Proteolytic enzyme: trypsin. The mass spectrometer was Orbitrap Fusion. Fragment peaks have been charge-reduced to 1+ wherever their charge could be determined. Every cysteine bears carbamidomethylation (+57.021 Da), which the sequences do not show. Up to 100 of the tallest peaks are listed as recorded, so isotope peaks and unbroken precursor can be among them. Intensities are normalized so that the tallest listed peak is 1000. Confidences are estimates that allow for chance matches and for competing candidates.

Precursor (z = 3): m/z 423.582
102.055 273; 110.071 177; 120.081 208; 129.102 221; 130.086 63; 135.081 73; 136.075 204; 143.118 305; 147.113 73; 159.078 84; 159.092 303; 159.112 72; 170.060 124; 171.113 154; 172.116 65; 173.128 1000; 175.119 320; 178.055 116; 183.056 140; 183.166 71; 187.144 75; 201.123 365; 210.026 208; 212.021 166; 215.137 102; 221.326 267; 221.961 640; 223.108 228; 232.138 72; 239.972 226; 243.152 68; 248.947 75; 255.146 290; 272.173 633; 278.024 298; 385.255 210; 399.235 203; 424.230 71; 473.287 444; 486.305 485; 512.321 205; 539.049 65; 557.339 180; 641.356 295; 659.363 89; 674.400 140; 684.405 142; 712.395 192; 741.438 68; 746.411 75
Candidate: IRELEAATLPR
Confidence: 0.99
Other candidates: none close
Modified residues: none | Theoretical neutral mass: 1267.7248 Da | Bonds covered: 8 of 10 | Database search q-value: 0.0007 | Observed mass: 1267.724 Da
Ions assigned: {"102.055": "Imm-E", "175.119": "y1", "255.146": "y2-NH3", "272.173": "y2", "385.255": "y3", "399.235": "b3", "486.305": "y4", "512.321": "b4", "557.339": "y5", "641.356": "b5", "684.405": "a6", "712.395": "b6"}